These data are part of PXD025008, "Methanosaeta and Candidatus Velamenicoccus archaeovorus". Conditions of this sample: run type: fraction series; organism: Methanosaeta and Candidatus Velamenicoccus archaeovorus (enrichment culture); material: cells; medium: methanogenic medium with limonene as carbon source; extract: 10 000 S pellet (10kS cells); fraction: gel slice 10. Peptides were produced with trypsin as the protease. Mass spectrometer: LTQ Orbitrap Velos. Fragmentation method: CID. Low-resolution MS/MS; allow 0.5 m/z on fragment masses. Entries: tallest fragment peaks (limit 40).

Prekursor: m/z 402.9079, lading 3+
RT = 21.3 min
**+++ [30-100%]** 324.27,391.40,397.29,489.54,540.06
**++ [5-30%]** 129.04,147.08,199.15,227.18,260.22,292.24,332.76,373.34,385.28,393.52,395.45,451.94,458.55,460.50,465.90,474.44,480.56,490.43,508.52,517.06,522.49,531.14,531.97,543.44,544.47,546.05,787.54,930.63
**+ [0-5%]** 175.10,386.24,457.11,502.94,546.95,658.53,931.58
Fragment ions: y1+ 147.08 | y2+ 260.22 | y3+ 373.34 | y5+ 543.44 | y6+ 658.53 | y7+ 787.54 | y8++ 458.55 | y9++ 540.06 | b2+ 292.24 | b5++ 332.76 | b8++ 474.44 | y1-H2O+ 129.04 | y7-H2O++ 385.28 | b9++ or y9-H2O++ 531.14 | p-H2O+++ 397.29 | y5+ iso1 544.47
Proposed peptide: KYKEDGIILK
How sure: 0.99
Next best: none close
Elemental formula: C56H95N13O16
Calculated mass: 1205.7020 Da
Precursor mass error: -0.1 ppm
Share of listed intensity explained: 45%
Stretches of unproven order: G6-I7